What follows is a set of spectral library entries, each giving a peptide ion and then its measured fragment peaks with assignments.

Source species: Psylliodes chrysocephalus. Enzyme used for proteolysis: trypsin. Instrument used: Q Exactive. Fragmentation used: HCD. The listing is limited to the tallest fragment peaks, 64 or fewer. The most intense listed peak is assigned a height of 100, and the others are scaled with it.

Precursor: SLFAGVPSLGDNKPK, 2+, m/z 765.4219
110.072	13	?
120.081	18	Imm-F
129.102	21	y1-H2O+
136.076	7	?
147.113	8	y1+
173.129	15	a2+
175.119	7	?
185.165	4	?
200.139	5	?
201.123	17	b2+
219.112	6	int. FA
228.134	5	int. AGV
244.165	5	y2+
276.133	9	int. FAG
310.176	4	?
330.180	5	b3-H2O+
347.206	10	?
348.191	18	b3+
375.203	4	int. FAGV
393.147	4	?
401.216	6	b4-H2O+
402.237	4	?
419.227	5	b4+
428.249	4	?
448.255	5	a5+
458.239	22	b5-H2O+
470.224	4	int. PSLGD
476.250	14	b5+
478.264	13	y9++
486.304	6	y4+
530.300	4	?
541.751	4	?
547.325	9	a6+
557.306	4	b6-H2O+
575.319	6	b6+
579.335	27	?
583.258	4	?
591.284	7	?
609.294	4	?
626.314	5	?
655.802	5	?
658.336	7	?
665.354	4	?
695.337	4	?
705.360	4	?
712.360	19	?
725.021	5	?
730.696	10	?
731.033	8	?
733.378	4	?
747.388	10	?
748.374	10	?
757.387	4	?
860.468	3	?
912.483	4	?
937.502	5	y9-H2O+
955.520	100	y9+
975.488	4	?
1026.582	5	?
1103.552	4	?
1111.607	16	y11+
1174.586	5	?
1182.648	9	y12+
1303.627	8	?
Match confidence: 0.99

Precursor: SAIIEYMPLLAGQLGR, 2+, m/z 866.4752
120.081	10	?
129.102	7	?
133.043	3	?
136.076	12	Imm-Y
141.102	4	?
147.113	4	?
159.077	4	b2+
169.097	5	?
175.119	6	y1+
183.149	4	?
185.129	3	int. AI
199.180	5	int. II-CO
201.123	5	?
215.139	5	int. IE-CO
227.140	7	?
227.176	5	int. II
243.133	11	int. IE
258.108	5	?
272.160	38	b3+
284.123	7	?
292.132	8	?
306.093	6	?
383.193	6	?
385.245	9	b4+
399.150	11	?
401.205	6	?
406.198	9	int. IEY
469.159	3	?
484.241	3	?
496.277	6	b5-H2O+
512.236	4	?
514.289	12	b5+
530.304	10	y5+
546.260	6	?
564.273	7	?
601.343	12	y6+
649.351	3	?
659.346	4	b6-H2O+
674.369	3	?
677.356	8	b6+
695.308	4	?
714.434	5	y7+
728.300	3	?
728.406	4	?
751.376	6	?
752.354	3	?
822.423	7	?
850.952	12	?
862.465	4	?
893.457	4	?
924.563	100	y9+
926.495	3	?
935.000	10	?
950.519	5	?
975.545	4	?
994.512	6	?
1013.526	7	?
1055.604	30	y10+
1065.539	3	?
1112.600	4	?
1160.571	4	?
1218.664	32	y11+
1347.708	28	y12+
1460.791	9	y13+
Match confidence: 0.99

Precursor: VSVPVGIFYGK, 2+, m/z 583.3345
84.045	4	?
84.081	13	Imm-K-NH3
86.097	100	Imm-L/I
102.055	6	?
110.072	10	?
120.081	39	Imm-F
129.102	23	y1-H2O+
130.087	8	y1-NH3+
136.076	23	Imm-Y
143.119	6	int. GI-CO
147.113	17	y1+
159.091	13	?
159.113	11	a2+
169.097	15	b2-H2O+
169.133	45	int. VP-CO
171.112	4	int. GI
173.128	20	?
175.119	8	?
183.113	5	?
187.108	34	b2+
187.144	4	?
197.128	23	int. VP
201.123	15	?
204.134	12	y2+
215.139	15	?
223.144	4	?
228.134	5	?
243.134	8	?
254.150	11	int. PVG
268.165	36	b3-H2O+
272.125	7	?
273.134	6	?
283.143	4	?
284.172	5	?
311.135	5	?
318.182	5	int. GIF
329.147	5	?
339.239	8	?
352.185	4	?
367.190	11	?
367.235	8	int. PVGI
389.218	5	?
440.750	64	y8++
450.243	4	?
481.248	16	?
486.308	5	?
490.285	5	y9++
514.260	17	?
534.773	7	?
535.329	8	?
565.310	9	?
566.809	7	?
649.371	8	?
655.340	7	?
677.369	7	int. PVGIFY
684.371	38	y6+
753.393	8	?
783.440	14	y7+
880.493	74	y8+
882.442	4	?
1029.507	5	?
1066.575	4	?
1132.613	5	?
1176.564	6	?
Match confidence: 0.99